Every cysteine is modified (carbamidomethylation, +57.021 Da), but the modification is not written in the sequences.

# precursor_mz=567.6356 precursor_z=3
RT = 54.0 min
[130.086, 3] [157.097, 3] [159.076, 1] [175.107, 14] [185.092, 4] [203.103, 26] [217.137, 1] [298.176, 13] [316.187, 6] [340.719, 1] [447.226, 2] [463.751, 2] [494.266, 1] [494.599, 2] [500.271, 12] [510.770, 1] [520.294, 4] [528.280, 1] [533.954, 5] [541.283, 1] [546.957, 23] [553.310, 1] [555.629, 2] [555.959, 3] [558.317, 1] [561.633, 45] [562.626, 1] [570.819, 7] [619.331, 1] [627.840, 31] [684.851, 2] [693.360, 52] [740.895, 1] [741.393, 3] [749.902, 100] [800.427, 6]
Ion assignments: {"175.107": "a2", "185.092": "b2-H2O", "203.103": "b2", "298.176": "b3-H2O", "316.187": "b3", "340.719": "y5++", "447.226": "b4", "463.751": "y7++", "500.271": "y12+++", "520.294": "y8++", "533.954": "y13+++", "561.633": "parent-H2O+++", "570.819": "y9++", "619.331": "y10-NH3++", "627.840": "y10++", "684.851": "y11-NH3++", "693.360": "y11++", "740.895": "y12-H2O++", "741.393": "y12-NH3++", "749.902": "y12++", "800.427": "y13++"}
Interpretation: TTLMNTLMDVLRHR
Chance of being right: 99%
Formula: C71H125N23O21S2
Precursor error: -0.7 ppm
Explained intensity: 88%
Backbone bonds with an ion: 8 of 13
Residues the ladder does not order: M8-D9, V10-R14

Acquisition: Sample details: run type: standard. Fragmented by HCD. The peptides are synthetic standards.